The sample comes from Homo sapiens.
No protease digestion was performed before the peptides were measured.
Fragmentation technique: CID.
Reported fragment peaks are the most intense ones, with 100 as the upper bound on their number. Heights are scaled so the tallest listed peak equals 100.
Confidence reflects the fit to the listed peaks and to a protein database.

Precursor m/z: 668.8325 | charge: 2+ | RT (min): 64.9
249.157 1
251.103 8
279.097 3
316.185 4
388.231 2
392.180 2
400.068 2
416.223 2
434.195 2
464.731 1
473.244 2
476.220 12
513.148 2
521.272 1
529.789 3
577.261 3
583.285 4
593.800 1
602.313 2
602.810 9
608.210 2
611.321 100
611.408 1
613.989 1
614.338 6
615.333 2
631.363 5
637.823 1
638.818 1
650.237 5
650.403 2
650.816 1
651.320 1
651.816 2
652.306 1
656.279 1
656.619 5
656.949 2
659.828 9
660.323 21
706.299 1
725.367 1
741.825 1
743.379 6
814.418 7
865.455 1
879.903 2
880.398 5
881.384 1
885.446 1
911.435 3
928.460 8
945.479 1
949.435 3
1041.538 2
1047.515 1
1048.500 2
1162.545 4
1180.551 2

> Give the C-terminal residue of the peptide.
R, that is, arginine.

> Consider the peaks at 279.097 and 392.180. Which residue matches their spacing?
The interval measures 113.083 and matches leucine or isoleucine (L/I), residue mass 113.084.

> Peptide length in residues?
11 amino acid residues.

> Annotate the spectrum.
y(10)²⁺	611.321
precursor-NH3²⁺	660.323
y(10)-NH3²⁺	602.810
precursor-H2O²⁺	659.828
y(8)-NH3	928.460
a(2)	251.103
y(7)-NH3	814.418
y(6)-NH3	743.379
y(5)-NH3	614.338
y(5)	631.363
b(10)	1162.545
y(5)²⁺	316.185
y(9)²⁺	529.789
b(2)	279.097
b(8)	949.435
b(5)	577.261
y(3)	388.231
y(10)-H2O²⁺	602.313
b(9)	1048.500
y(8)²⁺	473.244
y(9)-NH3	1041.538
y(7)²⁺	416.223
b(3)	392.180
y(8)-NH3²⁺	464.731
y(9)-NH3²⁺	521.272
y(8)	945.479
b(6)	706.299

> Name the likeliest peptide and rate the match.
DYLNAESRVNR, 0.99